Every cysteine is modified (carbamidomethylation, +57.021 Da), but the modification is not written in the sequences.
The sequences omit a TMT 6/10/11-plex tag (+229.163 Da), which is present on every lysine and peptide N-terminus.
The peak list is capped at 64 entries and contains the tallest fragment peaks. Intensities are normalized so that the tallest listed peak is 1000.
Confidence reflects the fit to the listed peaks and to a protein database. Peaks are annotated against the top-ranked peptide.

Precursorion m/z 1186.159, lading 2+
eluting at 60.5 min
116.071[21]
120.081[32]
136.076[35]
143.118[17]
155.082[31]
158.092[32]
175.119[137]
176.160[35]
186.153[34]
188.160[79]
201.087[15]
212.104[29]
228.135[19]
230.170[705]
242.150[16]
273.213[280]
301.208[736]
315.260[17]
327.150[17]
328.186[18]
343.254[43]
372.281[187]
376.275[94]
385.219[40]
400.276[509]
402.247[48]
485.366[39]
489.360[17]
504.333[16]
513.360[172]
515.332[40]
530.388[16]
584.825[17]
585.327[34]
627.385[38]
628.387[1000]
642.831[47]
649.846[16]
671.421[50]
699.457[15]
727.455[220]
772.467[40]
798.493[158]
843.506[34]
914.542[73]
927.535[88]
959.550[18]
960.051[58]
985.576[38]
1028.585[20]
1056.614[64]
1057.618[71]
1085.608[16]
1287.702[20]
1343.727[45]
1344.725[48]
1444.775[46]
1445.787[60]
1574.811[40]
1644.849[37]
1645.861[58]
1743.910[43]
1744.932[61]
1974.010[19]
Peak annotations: 175.12 (y1) | 402.25 (y4) | 515.33 (y5) | 671.42 (y7) | 772.47 (y8) | 843.51 (y9) | 914.54 (y10) | 985.58 (y11) | 1056.61 (y12) | 1343.73 (y15) | 1444.78 (y16) | 1644.85 (y18) | 1743.91 (y19) | 301.21 (b1) | 400.28 (b2) | 513.36 (b3) | 628.39 (b4) | 727.46 (b5) | 798.49 (b6) | 927.54 (b7) | 1028.59 (b8) | 1085.61 (b9) | 158.09 (y1-NH3) | 385.22 (y4-NH3) | 584.83 (y13-NH3^2) | 273.21 (a1) | 372.28 (a2) | 485.37 (a3) | 699.46 (a5) | 201.09 (int AE) | 228.14 (int IGG) | 328.19 (int VLD) | 230.17 (intact tag) | 1057.62 (y12+i) | 1344.73 (y15+i) | 1445.79 (y16+i) | 1645.86 (y18+i)
Rank 1: AVLDVAETGTEAAAATGVIGGIR (0.99)
Mods: only the fixed ones; Calculated monoisotopic mass: 2370.2957 Da; Matched intensity: 85%; Bond coverage: 18 of 22; Taxon: Mus musculus; Order taken from the database: T10-E11, G17-V18, G20-I22

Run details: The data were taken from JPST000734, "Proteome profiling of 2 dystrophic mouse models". Derived from Mus musculus. Conditions of this sample: strain: C57BL/6 background; material: tibialis anterior muscle; health: mixed: healthy and Duchenne muscular dystrophy models; multiplexed genotypes: wild type, mdx, mdx52 (3 mice each); fraction: IEF fraction 25. Digestion: trypsin. The spectra come from Q Exactive, and fragmentation was by HCD.